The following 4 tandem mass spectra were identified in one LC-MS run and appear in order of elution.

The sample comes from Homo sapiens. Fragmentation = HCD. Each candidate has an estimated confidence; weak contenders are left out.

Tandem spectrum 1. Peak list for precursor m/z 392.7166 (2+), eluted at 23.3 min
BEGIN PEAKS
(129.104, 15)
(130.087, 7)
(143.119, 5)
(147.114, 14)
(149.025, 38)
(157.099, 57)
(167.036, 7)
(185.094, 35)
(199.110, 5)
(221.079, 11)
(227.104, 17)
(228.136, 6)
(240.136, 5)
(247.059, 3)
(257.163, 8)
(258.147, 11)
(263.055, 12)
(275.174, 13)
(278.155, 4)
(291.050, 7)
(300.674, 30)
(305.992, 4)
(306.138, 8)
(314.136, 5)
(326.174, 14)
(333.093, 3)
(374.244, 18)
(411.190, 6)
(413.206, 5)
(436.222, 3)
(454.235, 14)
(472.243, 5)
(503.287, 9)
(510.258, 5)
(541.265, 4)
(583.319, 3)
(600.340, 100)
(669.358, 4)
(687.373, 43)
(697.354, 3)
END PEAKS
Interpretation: PSPEVQK
Chance of being right: 0.99
Modifications: none
Error: +7.6 ppm
Peak assignments: 600.340 = y_5; 157.099 = a_2; 687.373 = y_6; 185.094 = b_2; 300.674 = y_5++; 374.244 = y_3; 227.104 = int. PE; 129.104 = y_1-H2O; 326.174 = int. PEV; 147.114 = y_1; 454.235 = int. PEVQ; 275.174 = y_2; 258.147 = y_2-NH3; 503.287 = y_4; 257.163 = y_2-H2O; 130.087 = y_1-NH3; 411.190 = b_4; 228.136 = int. VQ; 199.110 = int. PE-CO; 314.136 = int. SPE; 413.206 = int. SPEV; 510.258 = b_5; 669.358 = y_6-H2O; 583.319 = y_5-NH3

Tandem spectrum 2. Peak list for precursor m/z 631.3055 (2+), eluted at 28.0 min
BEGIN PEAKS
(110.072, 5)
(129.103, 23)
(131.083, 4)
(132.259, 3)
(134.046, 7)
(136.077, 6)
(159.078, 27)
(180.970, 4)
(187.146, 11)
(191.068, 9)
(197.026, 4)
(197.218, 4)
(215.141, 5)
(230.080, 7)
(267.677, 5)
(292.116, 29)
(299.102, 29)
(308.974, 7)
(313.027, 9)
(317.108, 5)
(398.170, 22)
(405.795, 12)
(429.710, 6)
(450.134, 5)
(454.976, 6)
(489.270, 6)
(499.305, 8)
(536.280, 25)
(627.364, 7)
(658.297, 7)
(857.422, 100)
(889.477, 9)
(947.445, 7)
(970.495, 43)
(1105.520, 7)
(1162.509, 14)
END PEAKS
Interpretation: QYLLLDSHTGN(+0.98)
Chance of being right: 0.85
Alternative assignments: something else, 0.15
Modifications: deamidation on N11
Error: -1.7 ppm
Peak assignments: 857.422 = y_8; 970.495 = b_8; 292.116 = y_3; 536.280 = b_9++; 191.068 = y_2; 134.046 = y_1; 136.077 = immonium Y; 110.072 = immonium H

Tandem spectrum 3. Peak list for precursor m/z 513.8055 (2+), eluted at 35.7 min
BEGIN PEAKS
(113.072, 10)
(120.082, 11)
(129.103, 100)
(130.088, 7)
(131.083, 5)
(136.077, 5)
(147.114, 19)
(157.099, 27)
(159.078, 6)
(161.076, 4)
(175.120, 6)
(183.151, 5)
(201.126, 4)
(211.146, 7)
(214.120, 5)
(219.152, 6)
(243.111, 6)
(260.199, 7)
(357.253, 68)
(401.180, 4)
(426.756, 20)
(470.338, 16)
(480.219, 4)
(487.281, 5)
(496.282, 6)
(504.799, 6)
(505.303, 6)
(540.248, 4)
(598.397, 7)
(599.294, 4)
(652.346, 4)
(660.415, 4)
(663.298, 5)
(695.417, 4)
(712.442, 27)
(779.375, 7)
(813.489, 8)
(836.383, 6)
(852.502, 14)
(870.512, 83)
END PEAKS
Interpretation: GVGTNQLPLK
Chance of being right: 0.99
Modifications: none
Error: +9.2 ppm
Peak assignments: 129.103 = a_2; 870.512 = y_8; 357.253 = y_3; 157.099 = b_2; 712.442 = y_6; 426.756 = y_8-H2O++; 147.114 = y_1; 470.338 = y_4; 852.502 = y_8-H2O; 813.489 = y_7; 598.397 = y_5; 130.088 = y_1-NH3; 211.146 = int. LP; 260.199 = y_2; 505.303 = prec-H2O++ isotope; 504.799 = prec-H2O++; 159.078 = int. GT; 243.111 = int. NQ; 131.083 = int. GT-CO; 214.120 = b_3; 183.151 = int. LP-CO; 401.180 = int. GTNQ; 695.417 = y_6-NH3; 652.346 = b_7-H2O; 540.248 = b_6-NH3

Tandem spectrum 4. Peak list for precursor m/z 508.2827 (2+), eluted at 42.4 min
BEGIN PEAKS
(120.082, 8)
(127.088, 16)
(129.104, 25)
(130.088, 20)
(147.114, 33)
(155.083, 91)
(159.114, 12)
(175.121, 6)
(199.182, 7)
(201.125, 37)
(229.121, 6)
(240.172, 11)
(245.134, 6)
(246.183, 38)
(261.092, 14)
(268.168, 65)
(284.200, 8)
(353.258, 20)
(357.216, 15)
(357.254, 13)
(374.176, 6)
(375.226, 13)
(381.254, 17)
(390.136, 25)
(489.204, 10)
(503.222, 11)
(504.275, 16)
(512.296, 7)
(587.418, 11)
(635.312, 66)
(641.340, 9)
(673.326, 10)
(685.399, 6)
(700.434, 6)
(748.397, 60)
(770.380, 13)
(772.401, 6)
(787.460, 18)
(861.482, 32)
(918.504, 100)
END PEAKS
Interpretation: PGLIMEQ(+0.98)VK
Chance of being right: 0.99
Modifications: deamidation on Q7
Error: +8.7 ppm
Peak assignments: 918.504 = y_8; 155.083 = b_2; 635.312 = y_5; 268.168 = b_3; 748.397 = y_6; 246.183 = y_2; 201.125 = int. Q(+0.98)V-CO; 147.114 = y_1; 861.482 = y_7; 129.104 = y_1-H2O; 390.136 = int. MEQ(+0.98); 130.088 = y_1-NH3; 353.258 = a_4; 381.254 = b_4; 504.275 = y_4; 127.088 = a_2; 357.216 = y_3-H2O; 261.092 = int. ME; 770.380 = b_7; 375.226 = y_3; 240.172 = a_3; 503.222 = int. IMEQ(+0.98); 489.204 = int. MEQ(+0.98)V; 641.340 = b_6; 284.200 = int. GLI; 512.296 = b_5; 229.121 = int. Q(+0.98)V; 374.176 = int. IME; 245.134 = int. IM